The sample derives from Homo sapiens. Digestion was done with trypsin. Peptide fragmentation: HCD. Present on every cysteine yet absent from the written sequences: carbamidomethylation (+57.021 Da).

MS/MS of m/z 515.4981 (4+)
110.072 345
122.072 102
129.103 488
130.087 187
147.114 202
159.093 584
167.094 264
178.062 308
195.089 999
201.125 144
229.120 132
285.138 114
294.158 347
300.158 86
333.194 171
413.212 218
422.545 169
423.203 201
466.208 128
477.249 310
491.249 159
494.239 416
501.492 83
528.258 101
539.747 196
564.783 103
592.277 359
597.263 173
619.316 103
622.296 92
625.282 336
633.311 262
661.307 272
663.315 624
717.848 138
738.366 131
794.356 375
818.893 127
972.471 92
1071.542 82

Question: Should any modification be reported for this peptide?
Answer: None.

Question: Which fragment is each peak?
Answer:
- 147.114: y1 +K
- 333.194: y2 +W
- 477.249: y4 +GS
- 592.277: y5 +D
- 663.315: y6 +A
- 794.356: y7 +M
- 466.208: y8^2 +H
- 539.747: y9^2 +F
- 597.263: y10^2 +D
- 661.307: y11^2 +K
- 717.848: y12^2 +L
- 818.893: y14^2 +AM
- 622.296: y16^3 +VE
- 195.089: b2 +GH
- 294.158: b3 +V
- 423.203: b4 +E
- 494.239: b5 +A
- 625.282: b6 +M
- 738.366: b7 +L
- 491.249: b9^2 +KD
- 564.783: b10^2 +F
- 633.311: b11^2 +H
- 422.545: b11^3
- 129.103: y1-H2O
- 130.087: y1-NH3
- 167.094: a2
- 201.125: int(VE-CO)
- 229.120: int(VE)
- 285.138: int(FH)
- 300.158: int(VEA)
- 528.258: int(KDFH)
- 110.072: Imm-H
- 159.093: Imm-W

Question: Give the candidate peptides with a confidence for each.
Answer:
1) GHVEAMLKDFHMADGSWK | 99%

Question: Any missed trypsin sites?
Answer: Missed after K8; count 1.

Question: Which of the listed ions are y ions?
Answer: y1, y2, y4, y5, y6, y7, y8, y9, y10, y11, y12, y14 and y16.

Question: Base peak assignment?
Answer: Ion b2 is the peak at m/z 195.089: the first 2 residues (GH), charge 1+.

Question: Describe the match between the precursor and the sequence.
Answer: The mass error is +8.8 ppm, as the calculated m/z is 515.4936.